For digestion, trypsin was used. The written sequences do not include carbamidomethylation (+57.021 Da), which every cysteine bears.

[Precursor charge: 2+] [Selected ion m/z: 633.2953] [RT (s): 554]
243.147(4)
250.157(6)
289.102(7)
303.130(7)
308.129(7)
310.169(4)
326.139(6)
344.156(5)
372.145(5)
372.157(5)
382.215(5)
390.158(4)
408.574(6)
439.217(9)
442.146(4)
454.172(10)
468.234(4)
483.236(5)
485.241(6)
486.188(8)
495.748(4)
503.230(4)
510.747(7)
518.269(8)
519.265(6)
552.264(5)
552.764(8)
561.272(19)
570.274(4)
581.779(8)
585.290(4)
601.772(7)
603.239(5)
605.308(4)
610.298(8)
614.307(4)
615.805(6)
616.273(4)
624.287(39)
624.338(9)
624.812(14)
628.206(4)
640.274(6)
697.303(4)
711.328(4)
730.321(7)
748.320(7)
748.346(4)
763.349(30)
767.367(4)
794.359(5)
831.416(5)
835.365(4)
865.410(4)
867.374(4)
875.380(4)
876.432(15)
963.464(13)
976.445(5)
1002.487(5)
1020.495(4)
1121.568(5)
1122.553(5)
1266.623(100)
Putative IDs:
* SGTGSLNMHAYK (prob. 99%)
Chemical formula: C53H84N16O18S | Theoretical neutral mass: 1264.5870 Da | Precursor error: -8.7 ppm
Marked peaks: 310.169 -> y2; 518.269 -> y4; 763.349 -> y6; 876.432 -> y7; 963.464 -> y8; 1020.495 -> y9; 510.747 -> y9++; 561.272 -> y10++; 303.130 -> b4; 390.158 -> b5; 748.320 -> b8; 1002.487 -> y9-H2O; 552.264 -> y10-H2O++; 552.764 -> y10-NH3++; 372.145 -> b5-H2O; 730.321 -> b8-H2O; 867.374 -> b9-H2O; 624.287 -> parent-H2O++